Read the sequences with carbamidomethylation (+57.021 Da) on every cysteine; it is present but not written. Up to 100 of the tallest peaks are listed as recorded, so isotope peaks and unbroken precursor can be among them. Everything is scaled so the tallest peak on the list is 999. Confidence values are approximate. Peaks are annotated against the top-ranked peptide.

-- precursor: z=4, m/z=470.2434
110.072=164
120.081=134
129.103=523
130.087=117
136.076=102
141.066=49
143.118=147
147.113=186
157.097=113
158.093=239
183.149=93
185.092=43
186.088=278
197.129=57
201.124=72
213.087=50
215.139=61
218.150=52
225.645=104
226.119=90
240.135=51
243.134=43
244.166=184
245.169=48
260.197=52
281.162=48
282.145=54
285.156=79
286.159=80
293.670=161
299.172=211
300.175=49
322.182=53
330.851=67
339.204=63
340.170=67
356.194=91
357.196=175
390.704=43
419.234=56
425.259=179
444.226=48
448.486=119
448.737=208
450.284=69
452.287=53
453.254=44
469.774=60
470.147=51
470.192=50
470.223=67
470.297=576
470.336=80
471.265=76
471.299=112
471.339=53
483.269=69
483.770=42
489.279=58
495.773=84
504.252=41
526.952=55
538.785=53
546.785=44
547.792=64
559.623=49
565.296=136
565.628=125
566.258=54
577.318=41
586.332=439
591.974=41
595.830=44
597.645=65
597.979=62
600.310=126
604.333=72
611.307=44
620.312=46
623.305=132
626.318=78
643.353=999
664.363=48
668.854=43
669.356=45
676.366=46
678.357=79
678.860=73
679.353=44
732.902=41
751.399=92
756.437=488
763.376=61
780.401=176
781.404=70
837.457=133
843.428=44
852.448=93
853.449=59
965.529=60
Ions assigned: 147.11 -> y1, 218.15 -> y2, 623.31 -> y5, 751.40 -> y6, 852.45 -> y7, 965.53 -> y8, 483.27 -> y8++, 547.79 -> y9++, 604.33 -> y10++, 668.85 -> y11++, 732.90 -> y12++, 565.30 -> y14+++, 597.65 -> y15+++, 448.49 -> y15++++, 185.09 -> b2, 129.10 -> y1-H2O, 130.09 -> y1-NH3, 201.12 -> y2-NH3, 538.79 -> y9-H2O++, 157.10 -> a2, 120.08 -> F immonium, 448.74 -> y15++++ 13C, 483.77 -> y8++ 13C, 565.63 -> y14+++ 13C, 597.98 -> y15+++ 13C, 669.36 -> y11++ 13C, 853.45 -> y7 13C
Best candidate: SPNN[+0.9840]KELELTKEEFAK
Match probability: 50%
Lower-ranked matches: SPN[+0.9840]NKELELTKEEFAK, probability 50%
The peaks do not settle the modification site.
Measured neutral mass: 1876.944 Da

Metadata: Material from Borreliella burgdorferi was analysed. Experimental condition: run type: fraction series; strain: B31-5A4; extract: total proteome, high pH reversed-phase fractionation; fraction: fraction 8.